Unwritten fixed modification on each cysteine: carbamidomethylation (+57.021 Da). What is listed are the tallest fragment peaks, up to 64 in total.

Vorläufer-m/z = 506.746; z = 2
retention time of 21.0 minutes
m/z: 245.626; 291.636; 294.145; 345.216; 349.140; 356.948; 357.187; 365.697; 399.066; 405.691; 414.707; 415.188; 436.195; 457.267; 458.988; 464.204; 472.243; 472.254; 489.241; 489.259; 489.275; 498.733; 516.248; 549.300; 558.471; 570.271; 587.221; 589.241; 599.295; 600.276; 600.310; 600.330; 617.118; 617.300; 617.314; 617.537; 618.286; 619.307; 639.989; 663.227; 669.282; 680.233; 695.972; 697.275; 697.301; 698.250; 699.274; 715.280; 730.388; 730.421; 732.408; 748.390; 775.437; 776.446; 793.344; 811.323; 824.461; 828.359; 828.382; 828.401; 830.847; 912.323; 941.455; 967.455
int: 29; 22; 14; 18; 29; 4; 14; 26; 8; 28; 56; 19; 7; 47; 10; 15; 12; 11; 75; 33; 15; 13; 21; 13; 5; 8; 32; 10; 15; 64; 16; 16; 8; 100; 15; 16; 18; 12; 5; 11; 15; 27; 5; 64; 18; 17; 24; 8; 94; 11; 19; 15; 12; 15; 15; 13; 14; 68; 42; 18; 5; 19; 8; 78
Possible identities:
1. ALLQSS[+79.9663]ASR (prob. 50%)
2. ALLQSSAS[+79.9663]R (prob. 30%)
3. ALLQS[+79.9663]SASR (prob. 15%)
These differ only in where the modification sits.
Species: Homo sapiens
Labelled peaks for the first candidate: y_6-H3PO4 (617.300); y_7-H3PO4 (730.388); y_5-H3PO4 (489.241); y_7 (828.359); y_6-H2O (697.275); y_5 (587.221); y_6-H2O 2+ (349.140); y_7-H3PO4 2+ (365.697); y_6-NH3 (698.250); y_7-NH3 (811.323); y_8 (941.455); y_6 (715.280)

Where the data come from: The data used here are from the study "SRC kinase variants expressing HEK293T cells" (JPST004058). Organism(s): Homo sapiens. Sample details: strain: HEK293T; material: cell lysate; extract: TiO2 phosphopeptide enrichment. Proteins were cut into peptides with trypsin.